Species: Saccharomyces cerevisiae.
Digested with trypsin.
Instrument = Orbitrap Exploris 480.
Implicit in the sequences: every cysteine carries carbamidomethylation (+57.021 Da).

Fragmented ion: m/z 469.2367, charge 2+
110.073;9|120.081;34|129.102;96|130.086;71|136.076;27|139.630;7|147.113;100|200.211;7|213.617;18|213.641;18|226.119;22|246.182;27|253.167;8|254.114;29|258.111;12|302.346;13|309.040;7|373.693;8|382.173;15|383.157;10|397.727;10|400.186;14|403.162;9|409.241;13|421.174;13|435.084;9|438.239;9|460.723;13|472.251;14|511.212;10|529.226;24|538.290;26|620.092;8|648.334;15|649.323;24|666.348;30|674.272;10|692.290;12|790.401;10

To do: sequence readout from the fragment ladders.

From precursor m/z 469.2367 and charge 2+, the neutral mass comes to 936.459 Da.

y series | from C-terminus | start H2O + H+ (19.018):
y1 147.113: +128.095 = K
y2 246.182: +99.069 = V
y3 409.241: +163.059 = Y
y4 538.290: +129.049 = E
y5 666.348: +128.058 = Q
Gap between the last y ion and the whole peptide (MH+): 271.12 = a gap, perhaps D + R

b-ion ladder, read starting at the N-terminus, from a single proton (1.007):
b ion 400.186: +399.179 = residues left unassigned
b ion 529.226: +129.040 = E
b ion 692.290: +163.064 = Y
Spacing between the final b ion and MH+ minus water: 227.17 = a gap, perhaps K + V

Combined: [271.12]QEYVK. These steps give only the mass of each gap.

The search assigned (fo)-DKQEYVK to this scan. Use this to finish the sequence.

271.12 = (fo)-DK (calculated 271.117)
Its calculated mass is 936.455 Da, and the precursor gives 936.459.

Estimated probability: 90%
Explained peaks:
147.113 y1
246.182 y2
409.241 y3
538.290 y4
666.348 y5
397.727 y6++
400.186 b3
529.226 b4
692.290 b5
129.102 y1-H2O
130.086 y1-NH3
648.334 y5-H2O
649.323 y5-NH3
254.114 b2-H2O
382.173 b3-H2O
383.157 b3-NH3
511.212 b4-H2O
674.272 b5-H2O
460.723 parent-NH3++
258.111 QE internal
403.162 QEY-H2O internal
421.174 QEY internal
136.076 imm Y